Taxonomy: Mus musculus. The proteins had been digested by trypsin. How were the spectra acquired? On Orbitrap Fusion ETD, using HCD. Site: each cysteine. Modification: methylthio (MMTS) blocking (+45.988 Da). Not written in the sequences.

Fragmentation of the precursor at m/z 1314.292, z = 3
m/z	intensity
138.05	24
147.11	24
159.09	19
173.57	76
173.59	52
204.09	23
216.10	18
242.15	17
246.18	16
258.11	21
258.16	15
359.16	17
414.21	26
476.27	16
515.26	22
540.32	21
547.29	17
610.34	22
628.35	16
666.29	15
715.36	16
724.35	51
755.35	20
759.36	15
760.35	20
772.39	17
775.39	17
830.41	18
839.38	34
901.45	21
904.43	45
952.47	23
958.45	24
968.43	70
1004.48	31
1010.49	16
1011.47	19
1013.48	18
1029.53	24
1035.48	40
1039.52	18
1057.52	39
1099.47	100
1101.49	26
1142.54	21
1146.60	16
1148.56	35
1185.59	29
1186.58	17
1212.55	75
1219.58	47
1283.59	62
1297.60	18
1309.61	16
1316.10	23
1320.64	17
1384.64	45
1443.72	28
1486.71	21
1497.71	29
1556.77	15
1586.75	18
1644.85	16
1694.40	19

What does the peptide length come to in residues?
34 residues.

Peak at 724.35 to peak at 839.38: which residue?
Delta = 115.03; match: aspartate (D) (residue mass 115.03).

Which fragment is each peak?
1099.47  y9
1212.55  y10
968.43  y8
1283.59  y11
724.35  y6
904.43  y8-CH4SO
1384.64  y12
1057.52  b9
1148.56  y10-CH4SO
839.38  y7
1185.59  b10
1497.71  y13
414.21  b3
958.45  b8
1029.53  a9
147.11  y1
610.34  b5-H2O
515.26  b4
258.11  internal QE
159.09  imm. W
830.41  b7
1039.52  b9-H2O
1297.60  b11-NH3
216.10  internal QS
359.16  internal TQE
775.39  y7-CH4SO
1320.64  y12-CH4SO
246.18  y2
628.35  b5
476.27  y4
1556.77  b13
258.16  a2

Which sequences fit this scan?
WVQTLSDQVQEELQSSQVTQELTALMEDTM[Oxidation]TEVK
Confidence: high

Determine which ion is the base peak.
The ion y9 gives the peak at m/z 1099.47; it corresponds to the last 9 residues (MEDTMTEVK), charge 1+.

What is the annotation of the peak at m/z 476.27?
That peak, m/z 476.27, is y4: the last 4 residues (TEVK), charge 1+.

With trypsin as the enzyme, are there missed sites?
None were missed.